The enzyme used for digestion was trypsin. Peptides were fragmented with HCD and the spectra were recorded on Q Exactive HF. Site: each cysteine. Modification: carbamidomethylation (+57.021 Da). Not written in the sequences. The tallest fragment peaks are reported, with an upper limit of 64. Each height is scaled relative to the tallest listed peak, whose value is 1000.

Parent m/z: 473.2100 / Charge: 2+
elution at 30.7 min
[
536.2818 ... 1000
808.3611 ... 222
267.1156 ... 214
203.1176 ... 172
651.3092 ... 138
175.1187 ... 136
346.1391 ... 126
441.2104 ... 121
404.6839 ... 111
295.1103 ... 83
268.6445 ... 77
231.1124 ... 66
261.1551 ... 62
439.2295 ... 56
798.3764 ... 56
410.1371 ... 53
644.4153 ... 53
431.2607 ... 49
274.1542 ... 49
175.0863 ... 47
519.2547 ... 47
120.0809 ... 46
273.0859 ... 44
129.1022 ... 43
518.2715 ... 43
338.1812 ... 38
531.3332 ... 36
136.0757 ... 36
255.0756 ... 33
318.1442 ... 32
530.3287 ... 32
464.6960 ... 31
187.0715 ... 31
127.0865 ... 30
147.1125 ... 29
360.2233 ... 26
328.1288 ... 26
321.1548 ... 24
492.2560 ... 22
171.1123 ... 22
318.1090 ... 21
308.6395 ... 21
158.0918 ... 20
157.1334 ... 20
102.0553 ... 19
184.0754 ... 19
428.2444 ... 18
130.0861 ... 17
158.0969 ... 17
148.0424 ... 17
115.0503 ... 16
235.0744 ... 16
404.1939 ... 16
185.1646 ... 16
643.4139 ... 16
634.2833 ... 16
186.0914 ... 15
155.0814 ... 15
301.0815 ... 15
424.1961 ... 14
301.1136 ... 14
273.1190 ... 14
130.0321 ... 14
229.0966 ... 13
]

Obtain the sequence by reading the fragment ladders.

For precursor m/z 473.2100 and charge 2+: neutral mass 944.405 Da.

y ladder from the C-terminus, baseline water + proton = 19.018:
y1 175.1187: +156.1009 = R
y2 338.1812: +163.0625 = Y
y3 439.2295: +101.0483 = T
y4 536.2818: +97.0523 = P
y5 651.3092: +115.0274 = D
y6 798.3764: +147.0672 = F
Interval from the last y ion to the full peptide (MH+): 147.04 = M(+15.99)

b ladder (N-terminus first), start = proton (1.007):
b2 295.1103: +294.1030 = a gap that could be F + M(+15.99), or M + Y
b3 410.1371: +115.0268 = D

Sequence matched: M[Oxidation]FDPTYR (theoretical mass 944.406 Da).

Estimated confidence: near certain, 99%
Ion assignments: 120.0809 (imm(F)), 136.0757 (imm(Y)), 158.0918 (y1-NH3), 175.1187 (y1), 231.1124 (b2-CH4SO), 267.1156 (a2), 268.6445 (y4 2+), 295.1103 (b2), 321.1548 (y2-NH3), 338.1812 (y2), 346.1391 (b3-CH4SO), 410.1371 (b3), 439.2295 (y3), 441.2104 (p-CH4SO 2+), 464.6960 (p-NH3 2+), 518.2715 (y4-H2O), 519.2547 (y4-NH3), 536.2818 (y4), 634.2833 (y5-NH3), 651.3092 (y5), 798.3764 (y6)